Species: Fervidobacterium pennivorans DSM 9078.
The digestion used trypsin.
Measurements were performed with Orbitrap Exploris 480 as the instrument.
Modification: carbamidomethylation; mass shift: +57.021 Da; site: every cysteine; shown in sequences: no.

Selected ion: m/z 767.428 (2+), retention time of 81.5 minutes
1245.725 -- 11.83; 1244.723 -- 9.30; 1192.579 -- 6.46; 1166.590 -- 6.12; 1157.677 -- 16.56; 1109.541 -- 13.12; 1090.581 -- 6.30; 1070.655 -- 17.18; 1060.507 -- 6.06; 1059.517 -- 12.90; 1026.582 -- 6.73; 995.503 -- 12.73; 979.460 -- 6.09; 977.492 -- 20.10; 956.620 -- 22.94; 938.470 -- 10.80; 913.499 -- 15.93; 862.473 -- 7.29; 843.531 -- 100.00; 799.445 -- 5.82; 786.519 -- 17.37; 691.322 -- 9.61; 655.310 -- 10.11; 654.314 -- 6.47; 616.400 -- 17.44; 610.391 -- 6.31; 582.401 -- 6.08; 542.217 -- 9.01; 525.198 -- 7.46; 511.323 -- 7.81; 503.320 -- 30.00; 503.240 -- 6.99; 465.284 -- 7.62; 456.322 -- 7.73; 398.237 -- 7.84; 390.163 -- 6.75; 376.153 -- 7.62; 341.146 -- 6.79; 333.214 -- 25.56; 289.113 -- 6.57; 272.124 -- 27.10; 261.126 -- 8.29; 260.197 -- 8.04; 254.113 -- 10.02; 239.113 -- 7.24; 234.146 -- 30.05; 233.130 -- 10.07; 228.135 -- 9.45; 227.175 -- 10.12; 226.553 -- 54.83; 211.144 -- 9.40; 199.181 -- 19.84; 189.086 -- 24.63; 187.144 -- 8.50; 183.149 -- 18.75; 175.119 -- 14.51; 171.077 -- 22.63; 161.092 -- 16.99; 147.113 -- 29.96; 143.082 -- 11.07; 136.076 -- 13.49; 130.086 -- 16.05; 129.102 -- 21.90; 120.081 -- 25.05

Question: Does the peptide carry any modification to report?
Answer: No, there is none to report.

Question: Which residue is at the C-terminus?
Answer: Lysine, symbol K.

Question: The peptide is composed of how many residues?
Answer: Peptide length = 16 residues.

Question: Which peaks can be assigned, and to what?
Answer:
147.113 → y1
234.146 → y2
333.214 → y3
503.320 → y5
616.400 → y6
786.519 → y8
843.531 → y9
956.620 → y10
1070.655 → y11
1157.677 → y12
1244.723 → y13
189.086 → b2
691.322 → b7
129.102 → y1-H2O
130.086 → y1-NH3
171.077 → b2-H2O
272.124 → b3-H2O
161.092 → a2
199.181 → int LI-CO
227.175 → int LI
228.135 → int NI
289.113 → int SSN
390.163 → int TSSN
1245.725 → y13 iso1

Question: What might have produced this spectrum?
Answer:
  STTSSNIGGLIGLVSK, probability 0.99

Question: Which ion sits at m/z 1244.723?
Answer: m/z 1244.723 represents y13, namely the last 13 residues (SSNIGGLIGLVSK), charge 1+.

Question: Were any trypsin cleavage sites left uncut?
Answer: Zero missed sites.